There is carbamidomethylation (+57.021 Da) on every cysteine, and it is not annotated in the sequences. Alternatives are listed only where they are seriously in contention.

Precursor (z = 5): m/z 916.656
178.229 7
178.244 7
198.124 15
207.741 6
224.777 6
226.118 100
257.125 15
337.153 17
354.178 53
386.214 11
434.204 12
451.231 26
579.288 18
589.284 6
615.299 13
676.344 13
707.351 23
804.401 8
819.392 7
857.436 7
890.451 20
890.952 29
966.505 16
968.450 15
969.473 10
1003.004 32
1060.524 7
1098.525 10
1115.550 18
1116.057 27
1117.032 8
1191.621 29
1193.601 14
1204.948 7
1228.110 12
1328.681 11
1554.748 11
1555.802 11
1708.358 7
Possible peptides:
  VMQQQPQQPQQPQQPQPQPQPQPQPQPEHPQPQQQVPGGR	90%
Modifications: none
Monoisotopic mass: 4578.2323 Da
Backbone bonds with an ion: 11 of 39
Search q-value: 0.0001
Organism: Mus musculus
Residues whose order the peaks leave open: V1-Q5, P6-Q8, P9-Q18, P19-Q20, P21-Q22, P23-Q24, P25-Q26, P27-E28, P30-Q31, P32-V36, P37-R40
Interpreted peaks:
354.178 → internal QQP
386.214 → y4
451.231 → internal PQQP
579.288 → internal PQQPQ
615.299 → b5
676.344 → internal PQQPQP
707.351 → internal PQQPQQ
890.451 → y16^2
890.952 → y16^2 iso1
966.505 → y9
968.450 → b8
1003.004 → y18^2
1115.550 → y20^2
1116.057 → y20^2 iso1
1191.621 → y11
1228.110 → y22^2
1328.681 → y12
1554.748 → y14

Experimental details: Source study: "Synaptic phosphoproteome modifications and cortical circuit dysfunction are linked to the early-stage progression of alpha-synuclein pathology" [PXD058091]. The material is from Mus musculus. Conditions of this sample: strain: C57; material: sensorimotor cortex homogenate; treatment: alpha-synuclein preformed fibrils; time: 3 months post-injection; extract: phosphopeptide enrichment (PolyMAC). The sample was digested using trypsin. Fragmentation was carried out by HCD, with Orbitrap Fusion Lumos as the instrument.